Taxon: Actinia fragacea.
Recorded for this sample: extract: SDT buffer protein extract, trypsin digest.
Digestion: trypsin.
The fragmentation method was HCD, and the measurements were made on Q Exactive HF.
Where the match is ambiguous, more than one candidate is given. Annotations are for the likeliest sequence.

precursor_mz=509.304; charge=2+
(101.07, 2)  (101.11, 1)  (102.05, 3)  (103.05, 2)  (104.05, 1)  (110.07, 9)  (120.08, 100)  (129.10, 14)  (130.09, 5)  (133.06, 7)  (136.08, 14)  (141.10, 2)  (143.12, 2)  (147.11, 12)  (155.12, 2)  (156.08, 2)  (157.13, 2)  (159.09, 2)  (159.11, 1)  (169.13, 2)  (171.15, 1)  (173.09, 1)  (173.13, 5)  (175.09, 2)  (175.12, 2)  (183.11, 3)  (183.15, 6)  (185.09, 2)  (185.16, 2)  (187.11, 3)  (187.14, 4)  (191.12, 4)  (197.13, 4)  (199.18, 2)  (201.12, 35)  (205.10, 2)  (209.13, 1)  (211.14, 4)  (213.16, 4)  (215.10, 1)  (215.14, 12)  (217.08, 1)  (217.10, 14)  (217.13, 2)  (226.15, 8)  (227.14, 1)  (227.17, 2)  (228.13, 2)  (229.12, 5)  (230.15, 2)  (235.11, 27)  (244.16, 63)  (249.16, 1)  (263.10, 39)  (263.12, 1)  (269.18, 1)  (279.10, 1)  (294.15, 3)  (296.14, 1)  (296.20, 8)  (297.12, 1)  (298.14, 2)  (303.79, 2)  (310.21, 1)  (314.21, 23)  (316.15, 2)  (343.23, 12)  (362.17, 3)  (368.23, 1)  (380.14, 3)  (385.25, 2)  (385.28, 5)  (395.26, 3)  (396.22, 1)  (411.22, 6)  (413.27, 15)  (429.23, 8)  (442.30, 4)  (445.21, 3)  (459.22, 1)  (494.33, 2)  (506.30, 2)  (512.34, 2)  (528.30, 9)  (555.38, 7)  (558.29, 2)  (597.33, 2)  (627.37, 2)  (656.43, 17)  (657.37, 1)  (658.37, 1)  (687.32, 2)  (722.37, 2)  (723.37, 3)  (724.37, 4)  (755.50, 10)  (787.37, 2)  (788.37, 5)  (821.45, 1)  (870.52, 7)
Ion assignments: 147.11 = y1 | 244.16 = y2 | 343.23 = y3 | 442.30 = y4 | 555.38 = y5 | 656.43 = y6 | 755.50 = y7 | 870.52 = y8 | 263.10 = b2 | 362.17 = b3 | 129.10 = y1-H2O | 130.09 = y1-NH3 | 226.15 = y2-H2O | 227.14 = y2-NH3 | 445.21 = b4-H2O | 558.29 = b5-H2O | 235.11 = a2 | 169.13 = int. VP-CO | 173.13 = int. VT-CO | 183.11 = int. VT-H2O | 185.16 = int. LV-CO | 187.11 = int. DV-CO | 187.14 = int. TL-CO | 197.13 = int. VP | 201.12 = int. VT | 213.16 = int. LV | 215.10 = int. DV | 215.14 = int. TL | 296.20 = int. VVP | 298.14 = int. DVT-H2O | 314.21 = int. VTL | 316.15 = int. DVT | 413.27 = int. VTLV | 429.23 = int. DVTL | 101.11 = immonium K | 120.08 = immonium F
Assignment: FDVTLVVPK
Match probability: 0.99
Alternatives: -
Formula: C49H80N10O13
Monoisotopic mass: 1016.5906 Da
Explained intensity: 72%
Backbone bonds with an ion: 8 of 8
Source protein: Aminopeptidase (LOC116307796, A0A6P8J852)
Specificity: one end was not made by the enzyme